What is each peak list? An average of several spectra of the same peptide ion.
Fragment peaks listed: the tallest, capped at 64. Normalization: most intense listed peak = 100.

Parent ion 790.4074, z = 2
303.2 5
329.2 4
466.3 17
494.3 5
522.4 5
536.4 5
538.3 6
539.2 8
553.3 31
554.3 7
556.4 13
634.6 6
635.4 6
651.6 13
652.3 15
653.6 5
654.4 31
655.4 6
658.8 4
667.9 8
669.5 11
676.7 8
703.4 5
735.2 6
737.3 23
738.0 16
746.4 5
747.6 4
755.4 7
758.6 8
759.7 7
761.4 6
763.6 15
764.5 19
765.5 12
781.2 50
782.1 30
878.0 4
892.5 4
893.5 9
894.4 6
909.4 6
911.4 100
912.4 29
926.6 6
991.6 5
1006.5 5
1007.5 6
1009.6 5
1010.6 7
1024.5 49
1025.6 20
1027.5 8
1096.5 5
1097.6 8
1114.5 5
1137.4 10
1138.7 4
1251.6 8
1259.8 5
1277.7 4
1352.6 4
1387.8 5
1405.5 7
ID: LNTNLIEQTSYQR, high
Modified residues: none; Monoisotopic mass: 1578.8002 Da; Explained intensity: 73%; Protein: Nucleoporin nup211 (nup211, O74424); Taxon: Schizosaccharomyces pombe; Order not fixed by the main ion series: L1-N2, E7-Q8
Explained peaks:
ion	m/z
y2	303.2
b3	329.2
y3	466.3
b5-H2O	538.3
b5-NH3	539.2
y4	553.3
y4 isotope	554.3
b5	556.4
b6-NH3	652.3
y5	654.4
y5 isotope	655.4
y11-H2O²⁺	667.9
b6	669.5
y11²⁺	676.7
y6-H2O	764.5
y6-H2O isotope	765.5
prec-H2O²⁺	781.2
y7-H2O	893.5
b8-NH3	909.4
y7	911.4
y7 isotope	912.4
b8	926.6
y8-H2O	1006.5
y8-NH3	1007.5
b9-H2O	1009.6
b9-NH3	1010.6
y8	1024.5
y8 isotope	1025.6
b9	1027.5
b10-H2O	1096.5
b10-NH3	1097.6
b10	1114.5
y9	1137.4
y10	1251.6
b11	1277.7
y11	1352.6
b12-H2O	1387.8
b12	1405.5

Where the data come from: The sample was prepared from Schizosaccharomyces pombe. Precursors were fragmented using CID. Fragments were measured at unit resolution, so match them within 0.5 m/z.